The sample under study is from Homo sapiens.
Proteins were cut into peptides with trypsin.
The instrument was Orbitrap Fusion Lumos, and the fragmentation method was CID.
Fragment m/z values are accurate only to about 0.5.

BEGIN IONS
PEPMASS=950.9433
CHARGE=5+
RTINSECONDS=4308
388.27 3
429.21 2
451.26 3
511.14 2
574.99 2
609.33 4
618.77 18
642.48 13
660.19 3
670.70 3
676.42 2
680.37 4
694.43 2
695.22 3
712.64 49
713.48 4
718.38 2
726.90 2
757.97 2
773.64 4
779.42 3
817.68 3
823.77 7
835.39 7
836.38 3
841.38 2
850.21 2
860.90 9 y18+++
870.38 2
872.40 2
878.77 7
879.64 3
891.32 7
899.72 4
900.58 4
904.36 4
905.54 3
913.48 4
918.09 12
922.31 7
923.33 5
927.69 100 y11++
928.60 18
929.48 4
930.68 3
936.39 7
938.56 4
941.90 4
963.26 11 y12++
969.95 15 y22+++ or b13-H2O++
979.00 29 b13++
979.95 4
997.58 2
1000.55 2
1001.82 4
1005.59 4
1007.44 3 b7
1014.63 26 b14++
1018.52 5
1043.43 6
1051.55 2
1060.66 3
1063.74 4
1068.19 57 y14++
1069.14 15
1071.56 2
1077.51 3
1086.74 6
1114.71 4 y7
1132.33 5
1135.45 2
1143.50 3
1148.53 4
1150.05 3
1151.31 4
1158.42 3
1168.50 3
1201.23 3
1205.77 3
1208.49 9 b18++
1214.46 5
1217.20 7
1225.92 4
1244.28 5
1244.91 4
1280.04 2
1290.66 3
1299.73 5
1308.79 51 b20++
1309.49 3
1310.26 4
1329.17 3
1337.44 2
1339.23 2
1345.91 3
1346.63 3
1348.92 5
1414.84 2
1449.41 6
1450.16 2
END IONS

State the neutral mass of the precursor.
Result 4749.680 Da; calc: (m/z − 1.00728) × 5.

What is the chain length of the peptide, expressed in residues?
Residue count: 34.

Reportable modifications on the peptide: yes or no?
Yes, it is modified: a TMTpro tag on the N-terminus, a TMTpro tag on K10, a TMTpro tag on K27 and a TMTpro tag on K30.

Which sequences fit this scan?
  [TMTpro]-ILSSMGNDDK[TMTpro]SSIAGSEDAEPLAPPIK[TMTpro]PIK[TMTpro]PVTR - almost certain

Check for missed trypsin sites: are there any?
1 skipped, after K10.

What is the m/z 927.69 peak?
m/z 927.69 is identified as y11++, representing the last 11 residues (PPIKPIKPVTR), charge 2+.

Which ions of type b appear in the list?
b7, b13, b14, b18 and b20.

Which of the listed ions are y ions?
y7, y11, y12, y14 and y18.